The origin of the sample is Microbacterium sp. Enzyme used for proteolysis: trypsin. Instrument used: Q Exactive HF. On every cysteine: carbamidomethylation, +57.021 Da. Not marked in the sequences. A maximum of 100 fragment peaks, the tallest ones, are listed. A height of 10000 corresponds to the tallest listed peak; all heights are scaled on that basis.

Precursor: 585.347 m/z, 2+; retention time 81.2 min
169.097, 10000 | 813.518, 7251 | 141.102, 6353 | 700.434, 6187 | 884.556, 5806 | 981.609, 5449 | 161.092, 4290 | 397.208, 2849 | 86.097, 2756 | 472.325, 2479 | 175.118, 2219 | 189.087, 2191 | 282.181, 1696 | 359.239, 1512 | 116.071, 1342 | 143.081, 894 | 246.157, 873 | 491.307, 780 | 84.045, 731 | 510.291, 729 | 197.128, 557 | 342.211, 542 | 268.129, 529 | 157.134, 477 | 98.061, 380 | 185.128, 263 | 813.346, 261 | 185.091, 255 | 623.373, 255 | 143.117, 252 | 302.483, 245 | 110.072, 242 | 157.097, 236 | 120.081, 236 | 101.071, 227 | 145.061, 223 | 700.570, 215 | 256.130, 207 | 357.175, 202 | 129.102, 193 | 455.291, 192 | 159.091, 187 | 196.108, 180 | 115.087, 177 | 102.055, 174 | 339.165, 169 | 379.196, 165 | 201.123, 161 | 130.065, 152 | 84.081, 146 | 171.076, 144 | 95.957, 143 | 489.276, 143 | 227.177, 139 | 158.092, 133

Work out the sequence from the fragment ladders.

With a charge of 2+, the precursor at m/z 585.347 amounts to 1168.679 Da as a neutral molecule.

Reading from the C-terminal end, the y series starts at water plus a proton (19.018):
y1 175.118: +156.100 = R
y2 246.157: +71.039 = A
y3 359.239: +113.082 = L/I
y4 472.325: +113.086 = L/I
y6 700.434: +228.109 = a gap, perhaps D + L/I, or E + V, or M + P
y7 813.518: +113.084 = L/I
y8 884.556: +71.038 = A
y9 981.609: +97.053 = P
Last y -> MH+ (whole peptide): 188.08 = a gap, perhaps G + M, or S + T

From a start of one proton (1.007), the b ions read from the N-terminal end:
b2 189.087: +188.080 = a gap, perhaps G + M, or S + T
b4 357.175: +168.088 = a gap, perhaps A + P

What the steps support is [188.080 Da]PAL[228.109 Da]LLAR; they leave the rest open. L is written for L/I.

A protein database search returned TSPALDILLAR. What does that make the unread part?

TS accounts for the 188.080 gap (calc. 188.080).
DI accounts for the 228.109 gap (calc. 228.111).
Total: 1168.682 Da calculated, 1168.679 Da from the precursor.

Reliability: confident, 99%
What each peak is:
169.097	int. PA
813.518	y7+
141.102	int. PA-CO
700.434	y6+
884.556	y8+
981.609	y9+
161.092	a2+
397.208	int. PALD
86.097	immonium L/I
472.325	y4+
175.118	y1+
189.087	b2+
282.181	int. PAL
359.239	y3+
246.157	y2+
491.307	y9++
510.291	int. PALDI
342.211	y3-NH3+
268.129	b3-H2O+
157.134	int. AL-CO
185.128	int. AL
185.091	int. SP
623.373	int. PALDIL
157.097	int. SP-CO
256.130	int. SPA
357.175	b4+
339.165	b4-H2O+
171.076	b2-H2O+
227.177	int. IL
158.092	y1-NH3+